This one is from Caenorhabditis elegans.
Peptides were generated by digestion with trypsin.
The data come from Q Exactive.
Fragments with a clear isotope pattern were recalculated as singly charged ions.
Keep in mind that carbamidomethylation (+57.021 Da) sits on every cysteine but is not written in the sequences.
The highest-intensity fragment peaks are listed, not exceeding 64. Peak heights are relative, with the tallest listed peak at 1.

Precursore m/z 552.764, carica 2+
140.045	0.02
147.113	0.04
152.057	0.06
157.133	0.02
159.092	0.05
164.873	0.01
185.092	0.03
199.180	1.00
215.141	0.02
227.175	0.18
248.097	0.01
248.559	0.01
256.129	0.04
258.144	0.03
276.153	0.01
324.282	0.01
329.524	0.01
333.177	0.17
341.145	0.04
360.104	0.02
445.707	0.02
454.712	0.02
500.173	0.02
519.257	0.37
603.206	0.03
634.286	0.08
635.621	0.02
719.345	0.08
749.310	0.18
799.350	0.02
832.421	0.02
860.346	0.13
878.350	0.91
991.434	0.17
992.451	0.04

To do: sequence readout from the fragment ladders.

The precursor is at m/z 552.764, its charge is 2+, and its neutral mass is 1103.513 Da.

In the y series, reading runs from the C-terminus and begins at water plus a proton (19.018):
y1 147.113: +128.095 = K
y2 276.153: +129.040 = E
y3 333.177: +57.024 = G
y4 519.257: +186.080 = W
y5 634.286: +115.029 = D
y6 749.310: +115.024 = D
y7 878.350: +129.040 = E
y8 991.434: +113.084 = L/I
Remaining mass between the last y ion and MH+: 113.09 = L/I

LIEDDWGEK matches; calculated mass 1103.514 Da. The masses do not tell L from I, so that choice is not read from the ladders.

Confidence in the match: 99%
Annotation: y1 147.113, imm W 159.092, a2 199.180, b2 227.175, y2-H2O 258.144, y2 276.153, y3 333.177, EDD internal 360.104, y4 519.257, y5 634.286, y6 749.310, y7-H2O 860.346, y7 878.350, y8 991.434